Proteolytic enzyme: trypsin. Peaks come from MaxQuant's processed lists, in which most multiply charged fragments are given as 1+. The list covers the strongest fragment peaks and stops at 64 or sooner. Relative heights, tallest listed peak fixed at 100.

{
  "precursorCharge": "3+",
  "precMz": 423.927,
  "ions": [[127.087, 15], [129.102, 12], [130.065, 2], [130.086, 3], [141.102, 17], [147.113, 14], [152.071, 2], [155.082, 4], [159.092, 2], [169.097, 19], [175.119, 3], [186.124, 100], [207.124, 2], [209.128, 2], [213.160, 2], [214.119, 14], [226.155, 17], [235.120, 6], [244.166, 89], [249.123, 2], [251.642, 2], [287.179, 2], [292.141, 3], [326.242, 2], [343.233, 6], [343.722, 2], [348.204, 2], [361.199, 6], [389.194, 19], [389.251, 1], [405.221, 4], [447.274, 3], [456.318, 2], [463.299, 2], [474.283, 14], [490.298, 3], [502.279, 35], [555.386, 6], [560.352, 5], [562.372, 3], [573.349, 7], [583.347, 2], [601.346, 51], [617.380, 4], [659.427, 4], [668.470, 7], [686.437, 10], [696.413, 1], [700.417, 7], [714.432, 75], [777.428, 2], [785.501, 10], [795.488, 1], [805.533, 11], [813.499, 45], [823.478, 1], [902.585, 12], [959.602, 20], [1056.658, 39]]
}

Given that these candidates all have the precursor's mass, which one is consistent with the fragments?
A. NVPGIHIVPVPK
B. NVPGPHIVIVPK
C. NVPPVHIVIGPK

The answer is B. The number of matched b and y ions is 7 for A, 11 for B and 5 for C.

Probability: 99%
Interpreted peaks: 127.087 PG-CO internal, 129.102 y1-H2O, 130.086 y1-NH3, 147.113 y1, 155.082 PG internal, 186.124 a2, 207.124 PH-CO internal, 213.160 IV internal, 214.119 b2, 226.155 y2-H2O, 235.120 PH internal, 244.166 y2, 292.141 GPH internal, 326.242 IVI internal, 343.233 y3, 348.204 PHI internal, 389.194 PGPH internal, 405.221 GPHI internal, 447.274 PHIV internal, 456.318 y4, 502.279 PGPHI internal, 555.386 y5, 601.346 PGPHIV internal, 659.427 PHIVIV internal, 668.470 y6, 805.533 y7, 902.585 y8, 959.602 y9, 1056.658 y10